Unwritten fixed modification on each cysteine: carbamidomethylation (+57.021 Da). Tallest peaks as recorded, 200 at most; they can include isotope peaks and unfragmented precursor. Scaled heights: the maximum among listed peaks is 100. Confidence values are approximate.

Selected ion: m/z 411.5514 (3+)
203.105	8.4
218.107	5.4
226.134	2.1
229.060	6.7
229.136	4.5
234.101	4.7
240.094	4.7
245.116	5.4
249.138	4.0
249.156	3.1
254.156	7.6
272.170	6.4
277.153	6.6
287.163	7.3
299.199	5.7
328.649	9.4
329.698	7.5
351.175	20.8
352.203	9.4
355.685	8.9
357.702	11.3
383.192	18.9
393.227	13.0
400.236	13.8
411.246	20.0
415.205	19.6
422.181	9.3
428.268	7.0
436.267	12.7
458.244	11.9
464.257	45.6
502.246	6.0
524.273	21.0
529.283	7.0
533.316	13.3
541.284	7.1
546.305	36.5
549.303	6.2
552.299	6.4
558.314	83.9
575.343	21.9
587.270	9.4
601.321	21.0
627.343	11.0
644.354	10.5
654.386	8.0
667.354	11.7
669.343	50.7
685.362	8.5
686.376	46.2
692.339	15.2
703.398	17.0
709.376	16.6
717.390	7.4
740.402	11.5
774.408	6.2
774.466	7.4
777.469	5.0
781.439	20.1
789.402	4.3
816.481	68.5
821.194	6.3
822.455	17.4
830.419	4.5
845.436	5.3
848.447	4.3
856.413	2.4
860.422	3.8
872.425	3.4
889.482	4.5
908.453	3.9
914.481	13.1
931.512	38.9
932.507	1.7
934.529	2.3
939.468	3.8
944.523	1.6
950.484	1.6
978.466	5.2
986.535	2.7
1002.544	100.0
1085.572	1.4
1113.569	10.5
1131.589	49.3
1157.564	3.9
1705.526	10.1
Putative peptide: TEADLQFRPR
Reliability: very strong
Formula: C53H85N17O17 | Precursor mass error: +1.2 ppm | Cleavages seen: 8 of 9 | Protein: 26S proteasome non-ATPase regulatory subunit 3 (Psmd3, P14685) | Species: Mus musculus | Measured neutral mass: 1231.632 Da | Residues the ladder does not order: P9-R10
Peak annotations:
y(8)	1002.544
y(4)-NH3	558.314
y(6)	816.481
y(9)	1131.589
y(5)-NH3	686.376
y(7)	931.512
y(4)	575.343
y(5)	703.398
y(6)-NH3++	400.236
y(7)-NH3	914.481
y(9)-H2O	1113.569
y(5)++	352.203
a(2)	203.105
internal QFRP	529.283
y(3)	428.268
y(2)	272.170

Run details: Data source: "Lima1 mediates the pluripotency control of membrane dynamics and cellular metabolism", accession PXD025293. The sample derives from Mus musculus. Sample conditions: treatment: proximity-dependent biotinylation of Lima1 interactors; extract: anti-biotin antibody enrichment of biotinylated peptides. Proteins were digested with trypsin. The experiment used timsTOF Pro as its mass spectrometer. These are deconvoluted peaks, so an ion of higher charge, the precursor included, can appear at its 1+ m/z.